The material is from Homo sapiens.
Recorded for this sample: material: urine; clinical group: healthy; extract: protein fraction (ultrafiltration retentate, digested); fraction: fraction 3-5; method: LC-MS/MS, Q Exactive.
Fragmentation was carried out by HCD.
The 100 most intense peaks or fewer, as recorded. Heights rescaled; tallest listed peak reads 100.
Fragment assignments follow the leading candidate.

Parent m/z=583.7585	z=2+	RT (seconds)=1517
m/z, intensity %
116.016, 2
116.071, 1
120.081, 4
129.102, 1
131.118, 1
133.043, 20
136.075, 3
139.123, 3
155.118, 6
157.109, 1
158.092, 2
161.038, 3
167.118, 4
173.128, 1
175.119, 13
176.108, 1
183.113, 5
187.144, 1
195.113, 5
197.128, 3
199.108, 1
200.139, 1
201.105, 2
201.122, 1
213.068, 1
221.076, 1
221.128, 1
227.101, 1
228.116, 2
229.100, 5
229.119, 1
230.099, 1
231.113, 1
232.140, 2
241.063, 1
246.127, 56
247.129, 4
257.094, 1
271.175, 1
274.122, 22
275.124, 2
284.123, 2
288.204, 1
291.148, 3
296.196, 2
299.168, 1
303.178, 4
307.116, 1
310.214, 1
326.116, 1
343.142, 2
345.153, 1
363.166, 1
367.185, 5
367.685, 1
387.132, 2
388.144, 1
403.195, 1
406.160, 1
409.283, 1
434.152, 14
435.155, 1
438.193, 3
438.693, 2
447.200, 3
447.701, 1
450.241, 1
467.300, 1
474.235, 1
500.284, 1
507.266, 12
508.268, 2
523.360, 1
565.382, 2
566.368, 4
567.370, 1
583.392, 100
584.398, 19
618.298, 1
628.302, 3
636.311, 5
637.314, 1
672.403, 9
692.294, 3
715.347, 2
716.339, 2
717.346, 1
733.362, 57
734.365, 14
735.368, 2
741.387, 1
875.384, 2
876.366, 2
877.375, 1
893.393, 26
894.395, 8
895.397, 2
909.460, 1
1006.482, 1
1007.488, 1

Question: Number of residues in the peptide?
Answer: Residue count: 10.

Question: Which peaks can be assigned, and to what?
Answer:
120.081  Imm-F
133.043  a1
157.109  y1-H2O
158.092  y1-NH3
175.119  y1
199.108  int(PE-CO)
227.101  int(PE)
232.140  y2
246.127  a2
247.129  a2 M+1
274.122  b2
275.124  b2 M+1
284.123  int(PEG)
303.178  y3
367.185  y7 2+
367.685  y7 2+ M+1
387.132  int(C[Carbamidomethyl]PE)
406.160  a3
434.152  b3
435.155  b3 M+1
438.193  y8-H2O 2+
438.693  y8-H2O 2+ M+1
447.200  y8 2+
447.701  y8 2+ M+1
450.241  y4
507.266  y5
508.268  y5 M+1
618.298  y6-H2O
636.311  y6
637.314  y6 M+1
715.347  y7-H2O
716.339  y7-NH3
717.346  y7-NH3 M+1
733.362  y7
734.365  y7 M+1
735.368  y7 M+2
875.384  y8-H2O
876.366  y8-NH3
877.375  y8-NH3 M+1
893.393  y8
894.395  y8 M+1
895.397  y8 M+2
1006.482  y9
1007.488  y9 M+1

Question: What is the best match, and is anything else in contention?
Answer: C[Carbamidomethyl]LC[Carbamidomethyl]PEGFAGR (almost certain)

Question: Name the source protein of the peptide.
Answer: Protein delta homolog 2 (DLK2, Q6UY11), residues 198 to 207.